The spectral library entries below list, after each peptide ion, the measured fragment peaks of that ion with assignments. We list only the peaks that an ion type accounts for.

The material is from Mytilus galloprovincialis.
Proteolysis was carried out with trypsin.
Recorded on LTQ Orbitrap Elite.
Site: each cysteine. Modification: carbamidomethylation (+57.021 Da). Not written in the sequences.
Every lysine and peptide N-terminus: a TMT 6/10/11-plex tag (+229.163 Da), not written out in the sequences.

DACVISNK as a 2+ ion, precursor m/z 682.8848
• 230.17 [100] tag ion
• 576.27 [77] b3
• 675.33 [48] b4
• 345.20 [46] b1
• 577.35 [34] y3
• 548.27 [30] a3
• 647.34 [30] a4
• 1364.76 [25] prec
• 788.42 [24] b5
• 690.44 [22] y4
• 376.28 [20] y1
• 416.23 [19] b2
• 388.24 [15] a2
• 490.32 [11] y2
• 1020.57 [9] y7
• 875.45 [9] b6
• 789.50 [8] y5
• 760.42 [7] a5
• 949.53 [5] y6
• 989.49 [4] b7
• 331.14 [4] ACV internal
Assignment confidence: secure, 99%

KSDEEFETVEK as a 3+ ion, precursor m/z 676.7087
• 230.17 [100] tag ion
• 1047.57 [50] b5
• 376.28 [48] y1
• 789.49 [45] b3
• 1323.66 [43] b7
• 505.32 [35] y2
• 705.44 [28] y4
• 890.53 [21] a4
• 604.39 [20] y3
• 120.08 [17] imm(F)
• 834.47 [16] y5
• 459.77 [13] b4²⁺
• 1424.73 [11] b8
• 1406.71 [11] b8-H2O
• 918.52 [8] b4
• 2028.09 [5] prec
• 102.05 [5] imm(E)
• 587.43 [5] b1
• 487.31 [5] y2-H2O
• 981.54 [5] y6
• 816.46 [4] y5-H2O
• 359.25 [4] y1-NH3
Assignment confidence: secure, 99%

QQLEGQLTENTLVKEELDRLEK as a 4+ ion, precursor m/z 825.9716
• 230.17 [100] tag ion
• 486.29 [75] b2
• 913.49 [74] b6
• 728.41 [57] b4
• 785.44 [46] b5
• 358.23 [42] b1
• 599.37 [35] b3
• 885.50 [24] a6
• 1138.15 [22] y15²⁺
• 1026.57 [19] b7
• 376.28 [15] y1
• 618.40 [14] y3
• 774.50 [14] y4
• 571.38 [12] a3
• 809.48 [10] y9²⁺
• 505.32 [10] y2
• 700.42 [10] a4
• 102.05 [9] imm(E)
• 330.23 [8] a1
• 387.76 [7] y4²⁺
• 1014.59 [7] y13-NH3²⁺
• 915.56 [6] y11²⁺
• 101.07 [6] imm(Q)
Assignment confidence: secure, 99%

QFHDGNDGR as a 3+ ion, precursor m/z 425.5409
• 110.07 [100] imm(H)
• 358.23 [68] b1
• 505.30 [38] b2
• 232.14 [36] y2
• 330.23 [27] a1
• 230.17 [26] tag ion
• 633.26 [25] y6
• 518.23 [25] y5
• 120.08 [20] imm(F)
• 477.30 [19] a2
• 175.12 [12] y1
• 158.09 [11] y1-NH3
• 616.24 [5] y6-NH3
• 615.25 [5] y6-H2O
• 347.17 [4] y3
• 215.11 [4] y2-NH3
• 330.14 [4] y3-NH3
• 173.06 [3] DG internal
• 112.09 [3] imm(R-NH3)
• 770.32 [3] y7
• 757.38 [3] b4
• 287.10 [3] DGN internal
• 253.09 [3] HD internal
Assignment confidence: secure, 99%

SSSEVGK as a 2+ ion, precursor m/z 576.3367
• 230.17 [100] tag ion
• 1151.66 [65] prec
• 620.31 [59] b4
• 433.30 [34] y2
• 592.31 [25] a4
• 532.37 [20] y3
• 376.28 [20] y1
• 719.38 [18] b5
• 317.20 [15] b1
• 835.47 [13] y6
• 491.27 [13] b3
• 289.21 [12] a1
• 776.40 [11] b6
• 691.38 [10] a5
• 748.44 [10] y5
• 404.23 [8] b2
• 661.41 [8] y4
• 376.24 [8] a2
• 463.27 [7] a3
• 602.30 [3] b4-H2O
• 473.25 [2] b3-H2O
• 567.33 [2] prec-H2O²⁺
Assignment confidence: secure, 99%